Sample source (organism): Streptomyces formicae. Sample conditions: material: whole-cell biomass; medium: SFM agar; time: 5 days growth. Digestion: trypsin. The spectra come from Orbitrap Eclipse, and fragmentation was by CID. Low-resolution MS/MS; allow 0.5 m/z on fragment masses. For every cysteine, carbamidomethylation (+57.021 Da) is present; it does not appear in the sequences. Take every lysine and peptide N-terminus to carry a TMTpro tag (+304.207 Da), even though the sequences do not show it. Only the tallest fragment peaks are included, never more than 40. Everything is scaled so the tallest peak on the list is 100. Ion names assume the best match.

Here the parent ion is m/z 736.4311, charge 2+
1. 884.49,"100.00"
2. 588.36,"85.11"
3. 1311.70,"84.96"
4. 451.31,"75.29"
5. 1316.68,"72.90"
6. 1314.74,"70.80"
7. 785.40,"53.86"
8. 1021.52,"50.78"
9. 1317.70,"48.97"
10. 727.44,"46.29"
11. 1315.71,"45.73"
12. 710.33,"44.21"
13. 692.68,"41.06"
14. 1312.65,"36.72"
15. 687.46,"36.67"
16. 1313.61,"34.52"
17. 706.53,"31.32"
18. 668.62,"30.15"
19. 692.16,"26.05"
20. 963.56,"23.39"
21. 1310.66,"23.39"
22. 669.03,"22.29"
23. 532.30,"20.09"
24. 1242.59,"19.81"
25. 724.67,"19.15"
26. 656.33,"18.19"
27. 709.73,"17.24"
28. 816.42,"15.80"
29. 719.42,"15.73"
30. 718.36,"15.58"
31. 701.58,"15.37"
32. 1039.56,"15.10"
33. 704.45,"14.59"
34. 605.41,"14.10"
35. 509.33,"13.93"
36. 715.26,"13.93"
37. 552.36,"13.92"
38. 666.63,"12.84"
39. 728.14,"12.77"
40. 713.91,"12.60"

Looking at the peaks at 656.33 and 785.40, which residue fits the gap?
Observed difference: 129.07. Matching residue: glutamate (E). Residue mass: 129.04.

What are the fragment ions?
* 451.31 = y_1
* 588.36 = y_2
* 687.46 = y_3
* 816.42 = y_4
* 963.56 = y_5
* 509.33 = b_2
* 656.33 = b_3
* 785.40 = b_4
* 884.49 = b_5
* 1021.52 = b_6
* 727.44 = parent-H2O^2

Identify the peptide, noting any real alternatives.
GFFEVHK, 99%